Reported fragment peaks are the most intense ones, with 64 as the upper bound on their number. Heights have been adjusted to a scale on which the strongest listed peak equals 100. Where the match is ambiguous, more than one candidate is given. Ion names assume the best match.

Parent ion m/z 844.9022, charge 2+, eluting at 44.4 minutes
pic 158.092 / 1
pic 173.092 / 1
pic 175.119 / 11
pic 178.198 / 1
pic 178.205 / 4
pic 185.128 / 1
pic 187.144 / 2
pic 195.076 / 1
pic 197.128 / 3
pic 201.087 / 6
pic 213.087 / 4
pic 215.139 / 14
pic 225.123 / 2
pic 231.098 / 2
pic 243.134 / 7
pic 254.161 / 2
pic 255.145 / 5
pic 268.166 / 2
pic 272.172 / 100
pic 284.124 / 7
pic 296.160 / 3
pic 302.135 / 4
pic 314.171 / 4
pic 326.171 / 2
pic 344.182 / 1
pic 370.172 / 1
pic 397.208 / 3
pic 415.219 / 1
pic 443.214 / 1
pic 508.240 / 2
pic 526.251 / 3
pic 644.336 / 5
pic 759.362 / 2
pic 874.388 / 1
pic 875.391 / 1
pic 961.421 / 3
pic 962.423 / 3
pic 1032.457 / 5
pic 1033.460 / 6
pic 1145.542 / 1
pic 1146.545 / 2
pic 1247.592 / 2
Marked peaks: y1 = 175.12 | y2 = 272.17 | y6 = 644.34 | y7 = 759.36 | y8 = 874.39 | y9 = 961.42 | y10 = 1032.46 | y11 = 1145.54 | b2 = 243.13 | b3 = 314.17 | b4 = 443.21 | y1-NH3 = 158.09 | y2-H2O = 254.16 | y2-NH3 = 255.15 | y3-NH3 = 370.17 | b2-H2O = 225.12 | b3-H2O = 296.16 | b5-H2O = 526.25 | a2 = 215.14 | a4 = 415.22 | AE-CO internal = 173.09 | LA internal = 185.13 | AE internal = 201.09 | DP internal = 213.09 | ET internal = 231.10 | AET-H2O internal = 284.12 | AET internal = 302.14 | ETI-H2O internal = 326.17 | ETI internal = 344.18 | y9+i = 962.42 | y10+i = 1033.46
Best candidate: ELAETIASDDGTVDPR
Confidence: 99%
PTMs: none | Formula: C69H113N19O30 | Monoisotopic mass: 1687.7901 Da | Share of listed intensity explained: 90% | Backbone bonds with an ion: 11 of 15 | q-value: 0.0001 | Protein match: Clustered mitochondria protein homolog (Cluh, Q5SW19) | Location: 680-695 | Observed mass: 1687.790 Da | Order not shown by the fragments: E1-L2, G11-D14

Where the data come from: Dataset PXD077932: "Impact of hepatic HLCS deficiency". This one is from Mus musculus. Recorded for this sample: run type: fraction series; material: liver; genotype: Hlcs floxed; time: 24 h fasted; tmt mix: eGFP-injected control and iCre-injected Hlcs liver knockout; fraction: 7. Proteins were subjected to digestion with trypsin. The fragmentation method was HCD, and the measurements were made on Orbitrap Fusion Lumos.